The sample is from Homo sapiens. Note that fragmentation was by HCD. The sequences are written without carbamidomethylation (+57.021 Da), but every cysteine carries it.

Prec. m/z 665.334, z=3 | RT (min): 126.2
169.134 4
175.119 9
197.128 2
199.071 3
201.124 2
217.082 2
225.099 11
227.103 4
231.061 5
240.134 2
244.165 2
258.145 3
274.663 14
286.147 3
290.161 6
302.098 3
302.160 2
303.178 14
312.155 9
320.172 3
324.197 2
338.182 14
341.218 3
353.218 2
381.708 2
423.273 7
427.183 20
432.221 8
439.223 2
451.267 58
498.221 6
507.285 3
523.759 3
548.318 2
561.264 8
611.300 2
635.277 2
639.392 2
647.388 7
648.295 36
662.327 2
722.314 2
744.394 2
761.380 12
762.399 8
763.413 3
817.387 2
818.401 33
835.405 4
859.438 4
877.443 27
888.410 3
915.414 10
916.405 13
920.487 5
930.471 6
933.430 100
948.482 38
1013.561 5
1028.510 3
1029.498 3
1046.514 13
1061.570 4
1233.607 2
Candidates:
1) HSLLPVDDAIN(deam)GLSEEQR 0.99
Matched intensity: 89%
Bonds covered: 16 of 17
Protein match: Isovaleryl-CoA dehydrogenase, mitochondrial (IVD, P26440)
Residues: 33-50
Organism: Homo sapiens
Fragment matches:
169.134 4 int. PV-CO
175.119 9 y1
197.128 2 int. PV
199.071 3 int. SE-H2O
201.124 2 int. SL
217.082 2 int. SE
225.099 11 b2
227.103 4 unassigned
231.061 5 int. DD
240.134 2 int. GLS-H2O
244.165 2 unassigned
258.145 3 int. GLS
274.663 14 b5^2
286.147 3 unassigned
290.161 6 unassigned
302.098 3 int. DDA
302.160 2 unassigned
303.178 14 y2
312.155 9 int. PVD
320.172 3 b3-H2O
324.197 2 b6^2
338.182 14 b3
341.218 3 unassigned
353.218 2 unassigned
381.708 2 b7^2
423.273 7 a4
427.183 20 int. PVDD
432.221 8 y3
439.223 2 b8^2
451.267 58 b4
498.221 6 int. PVDDA
507.285 3 unassigned
523.759 3 y9^2
548.318 2 b5
561.264 8 y4
611.300 2 int. PVDDAI
635.277 2 unassigned
639.392 2 unassigned
647.388 7 b6
648.295 36 y5
662.327 2 unassigned
722.314 2 unassigned
744.394 2 unassigned
761.380 12 y6
762.399 8 unassigned
763.413 3 unassigned
817.387 2 unassigned
818.401 33 y7
835.405 4 unassigned
859.438 4 b8-H2O
877.443 27 b8
888.410 3 unassigned
915.414 10 y8-H2O
916.405 13 y8-NH3
920.487 5 a9
930.471 6 b9-H2O
933.430 100 y8
948.482 38 b9
1013.561 5 unassigned
1028.510 3 y9-H2O
1029.498 3 unassigned
1046.514 13 y9
1061.570 4 b10
1233.607 2 b12